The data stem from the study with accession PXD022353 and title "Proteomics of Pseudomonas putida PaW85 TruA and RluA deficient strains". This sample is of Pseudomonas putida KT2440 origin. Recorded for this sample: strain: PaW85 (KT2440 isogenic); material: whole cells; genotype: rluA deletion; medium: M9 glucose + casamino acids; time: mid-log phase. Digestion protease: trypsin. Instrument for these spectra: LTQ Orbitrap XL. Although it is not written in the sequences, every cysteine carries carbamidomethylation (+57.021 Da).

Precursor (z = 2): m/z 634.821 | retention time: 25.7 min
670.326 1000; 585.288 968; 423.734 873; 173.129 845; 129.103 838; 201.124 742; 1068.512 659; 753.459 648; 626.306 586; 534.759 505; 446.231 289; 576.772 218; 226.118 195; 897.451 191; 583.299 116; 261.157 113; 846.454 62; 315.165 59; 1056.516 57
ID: VTGNNISHANNK 0.99
Molecular formula: C51H85N19O19; Intensity explained: 80%; Bond coverage: 7 of 11; From protein: Large ribosomal subunit protein bL28 (rpmB, Q88C99); Protein positions: 13-24; Species: Pseudomonas putida; Measured neutral mass: 1267.627 Da; Peptide ends: one end was not made by the enzyme; Order not fixed by the main ion series: G3-N4, N5-I6, A9-N10, N11-K12
Peaks accounted for:
670.326 1000 [y(6)]; 585.288 968 [y(11)^2]; 423.734 873 [?]; 173.129 845 [a(2)]; 129.103 838 [y(1)-H2O]; 201.124 742 [b(2)]; 1068.512 659 [y(10)]; 753.459 648 [?]; 626.306 586 [parent-NH3^2]; 534.759 505 [y(10)^2]; 446.231 289 [y(4)]; 576.772 218 [y(11)-NH3^2]; 226.118 195 [?]; 897.451 191 [y(8)]; 583.299 116 [y(5)]; 261.157 113 [y(2)]; 846.454 62 [?]; 315.165 59 [internal NIS]; 1056.516 57 [?]